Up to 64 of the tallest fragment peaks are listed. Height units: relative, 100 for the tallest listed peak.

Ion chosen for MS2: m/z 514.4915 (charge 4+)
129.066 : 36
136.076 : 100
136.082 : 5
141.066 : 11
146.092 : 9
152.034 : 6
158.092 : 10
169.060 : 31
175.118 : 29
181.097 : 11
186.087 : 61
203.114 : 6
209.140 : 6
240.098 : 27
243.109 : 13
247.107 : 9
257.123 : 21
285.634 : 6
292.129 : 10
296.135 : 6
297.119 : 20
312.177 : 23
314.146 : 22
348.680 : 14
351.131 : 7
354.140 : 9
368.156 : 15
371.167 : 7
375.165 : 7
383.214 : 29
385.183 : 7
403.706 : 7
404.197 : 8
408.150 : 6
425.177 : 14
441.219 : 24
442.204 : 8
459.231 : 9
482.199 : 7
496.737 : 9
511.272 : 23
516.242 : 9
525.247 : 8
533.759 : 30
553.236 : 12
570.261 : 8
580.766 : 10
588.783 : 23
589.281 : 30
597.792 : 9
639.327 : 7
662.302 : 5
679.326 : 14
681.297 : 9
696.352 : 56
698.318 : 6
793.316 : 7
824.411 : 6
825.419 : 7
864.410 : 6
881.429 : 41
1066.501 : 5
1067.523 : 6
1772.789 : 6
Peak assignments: 175.118 is y(1) +R; 312.177 is y(2) +H; 383.214 is y(3) +A; 511.272 is y(4) +Q; 639.327 is y(5) +Q; 696.352 is y(6) +G; 348.680 is y(6)(2+); 824.411 is y(7) +Q; 881.429 is y(8) +G; 441.219 is y(8)(2+); 1066.501 is y(10) +GQ; 533.759 is y(10)(2+); 597.792 is y(11)(2+) +Q; 679.326 is y(12)(2+) +Y; 186.087 is b(2) +GQ; 314.146 is b(3) +Q; 442.204 is b(4) +Q; 570.261 is b(5) +Q; 698.318 is b(6) +Q; 404.197 is y(7)-NH3(2+); 864.410 is y(8)-NH3; 496.737 is y(9)-NH3(2+); 525.247 is y(10)-NH3(2+); 589.281 is y(11)-NH3(2+); 169.060 is b(2)-NH3; 296.135 is b(3)-H2O; 297.119 is b(3)-NH3; 425.177 is b(4)-NH3; 553.236 is b(5)-NH3; 681.297 is b(6)-NH3; 158.092 is a(2); 243.109 is internal GQG; 257.123 is internal QQ; 292.129 is internal QY; 371.167 is internal QGQG; 385.183 is internal QQQ; 136.076 is Y immonium
Proposed sequence: GQQQQQYQGQGQGQQAHR (confidence 99%)
Modifications: none | Elemental formula: C82H127N33O30 | Precursor mass error: -2.8 ppm | Share of listed intensity explained: 73% | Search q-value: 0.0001 | Source protein: non-specific serine/threonine protein kinase (AXG93_4170s1090, A0A176VL24) | Observed mass: 2053.937 Da

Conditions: The biological source of the sample is Marchantia polymorpha. The protein sample was treated with trypsin for digestion. Fragment spectra were generated by HCD and measured on Orbitrap Exploris 480.